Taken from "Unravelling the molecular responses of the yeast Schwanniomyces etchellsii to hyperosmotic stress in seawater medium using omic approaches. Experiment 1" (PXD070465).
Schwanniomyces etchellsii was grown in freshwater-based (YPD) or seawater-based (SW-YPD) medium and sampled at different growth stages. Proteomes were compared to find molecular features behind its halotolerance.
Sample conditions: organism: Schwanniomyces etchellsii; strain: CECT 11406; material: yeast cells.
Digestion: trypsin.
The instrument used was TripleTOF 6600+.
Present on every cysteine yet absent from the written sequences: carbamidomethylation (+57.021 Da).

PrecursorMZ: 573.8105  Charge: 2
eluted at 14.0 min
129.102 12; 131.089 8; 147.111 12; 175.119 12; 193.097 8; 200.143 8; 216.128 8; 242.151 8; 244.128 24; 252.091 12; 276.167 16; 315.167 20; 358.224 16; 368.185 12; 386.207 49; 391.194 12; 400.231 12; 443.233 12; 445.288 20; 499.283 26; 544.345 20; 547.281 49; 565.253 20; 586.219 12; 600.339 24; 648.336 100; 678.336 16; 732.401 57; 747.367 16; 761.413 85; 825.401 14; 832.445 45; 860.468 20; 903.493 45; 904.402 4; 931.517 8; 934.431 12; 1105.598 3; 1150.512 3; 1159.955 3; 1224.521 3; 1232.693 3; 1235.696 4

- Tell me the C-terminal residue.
  It is arginine (R).

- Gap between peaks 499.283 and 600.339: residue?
  Difference 101.056, in line with threonine (T) (residue mass 101.048).

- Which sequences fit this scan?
  SGVAAITGVDTR
Match confidence: 0.99

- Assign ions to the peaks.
  y6	648.336
y7	761.413
y5	547.281
b5	386.207
y8	832.445
y9	903.493
b6	499.283
b3	244.128
b7	600.339
b4	315.167
y2	276.167
b5-18	368.185
y1	175.119
y3	391.194
int VAA	242.151

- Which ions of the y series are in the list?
  y1, y2, y3, y5, y6, y7, y8 and y9.

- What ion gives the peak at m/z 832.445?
  The ion at m/z 832.445 is y8, corresponding to the last 8 residues (AITGVDTR), charge 1+.

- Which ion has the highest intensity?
  The peak at m/z 648.336 is the ion y6, which here means the last 6 residues (TGVDTR), charge 1+.

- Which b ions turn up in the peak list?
  b3, b4, b5, b6 and b7.